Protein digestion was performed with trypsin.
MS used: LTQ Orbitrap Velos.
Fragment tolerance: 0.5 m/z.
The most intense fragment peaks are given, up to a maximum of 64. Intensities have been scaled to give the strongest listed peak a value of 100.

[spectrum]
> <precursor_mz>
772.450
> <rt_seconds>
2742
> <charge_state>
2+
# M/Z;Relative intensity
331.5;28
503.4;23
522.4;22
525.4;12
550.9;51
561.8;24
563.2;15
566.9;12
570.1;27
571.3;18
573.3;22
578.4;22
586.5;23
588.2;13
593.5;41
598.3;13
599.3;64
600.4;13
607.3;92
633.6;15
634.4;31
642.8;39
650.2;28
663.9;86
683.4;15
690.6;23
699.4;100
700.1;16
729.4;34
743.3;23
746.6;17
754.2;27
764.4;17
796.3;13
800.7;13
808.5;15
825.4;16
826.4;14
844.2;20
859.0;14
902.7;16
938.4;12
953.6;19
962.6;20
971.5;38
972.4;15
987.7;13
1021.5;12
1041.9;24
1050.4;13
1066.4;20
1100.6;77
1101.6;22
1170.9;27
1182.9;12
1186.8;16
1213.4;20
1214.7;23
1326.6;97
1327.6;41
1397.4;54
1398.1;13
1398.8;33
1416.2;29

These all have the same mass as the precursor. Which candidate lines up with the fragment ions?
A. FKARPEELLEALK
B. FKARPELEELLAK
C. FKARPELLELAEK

The peptide is FKARPELEELLAK (B).

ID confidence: high
Ions assigned:
b4 503.4
b9^2 550.9
y5 573.3
y10^2 599.3
b10^2 607.3
b11^2 663.9
b12^2 or y12^2 699.4
b6 729.4
b7-NH3 825.4
b8-H2O 953.6
b8 971.5
b8+i 972.4
b9 1100.6
b9+i 1101.6
b10 1213.4
b11 1326.6
b11+i 1327.6